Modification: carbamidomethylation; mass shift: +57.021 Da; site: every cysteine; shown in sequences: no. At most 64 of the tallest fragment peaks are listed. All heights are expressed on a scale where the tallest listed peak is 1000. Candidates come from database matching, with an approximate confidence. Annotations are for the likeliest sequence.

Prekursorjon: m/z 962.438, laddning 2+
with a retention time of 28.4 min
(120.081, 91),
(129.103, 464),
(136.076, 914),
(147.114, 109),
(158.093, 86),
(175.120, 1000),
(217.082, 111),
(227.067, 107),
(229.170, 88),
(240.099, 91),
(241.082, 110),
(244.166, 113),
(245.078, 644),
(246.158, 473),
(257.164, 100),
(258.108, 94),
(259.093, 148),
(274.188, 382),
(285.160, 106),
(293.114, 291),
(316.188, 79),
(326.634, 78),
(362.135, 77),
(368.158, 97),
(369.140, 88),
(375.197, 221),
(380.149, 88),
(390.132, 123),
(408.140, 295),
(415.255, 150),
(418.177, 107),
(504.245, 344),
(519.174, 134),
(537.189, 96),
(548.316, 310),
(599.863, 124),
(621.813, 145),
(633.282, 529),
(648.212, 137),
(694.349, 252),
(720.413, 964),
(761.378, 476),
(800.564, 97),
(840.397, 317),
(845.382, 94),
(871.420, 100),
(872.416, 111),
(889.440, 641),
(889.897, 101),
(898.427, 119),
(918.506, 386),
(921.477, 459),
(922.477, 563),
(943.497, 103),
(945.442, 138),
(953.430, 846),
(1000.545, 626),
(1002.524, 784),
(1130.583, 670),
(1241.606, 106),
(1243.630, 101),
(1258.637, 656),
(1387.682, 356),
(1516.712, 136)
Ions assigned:
ion	m/z
y1	175.120
imm Y	136.076
parent-H2O++	953.430
y8	1002.524
y9	1130.583
y10	1258.637
b2	245.078
y7	889.440
y5	633.282
y6	761.378
y2	246.158
y11	1387.682
y4	504.245
y13++	840.397
b3	408.140
internal YE	293.114
y11++	694.349
y3	375.197
internal EE	259.093
b5-H2O	648.212
y12	1516.712
b4-H2O	519.174
b3-H2O	390.132
y7-NH3	872.416
a2	217.082
internal EE-H2O	241.082
b2-H2O	227.067
y10-NH3	1241.606
y7-H2O	871.420
b4	537.189
internal EQ	258.108
internal EQ-H2O	240.099
a3	380.149
y1-NH3	158.093
Candidate: [Acetyl]-SDYEEQQLQKEEEAR
Posterior probability: 0.75
Other possibilities: nothing close

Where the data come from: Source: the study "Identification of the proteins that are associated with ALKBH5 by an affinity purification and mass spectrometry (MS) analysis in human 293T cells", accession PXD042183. Biological source: Homo sapiens. The sample: strain: HEK293T; material: nuclear extract; genotype: overexpression of HA-tagged ALKBH5; treatment: anti-HA affinity purification (bait HA-ALKBH5); medium: DMEM with 10% fetal bovine serum; extract: anti-HA immunoprecipitate, in-gel. Digestion protease: trypsin. Run on Q Exactive, fragmented with HCD.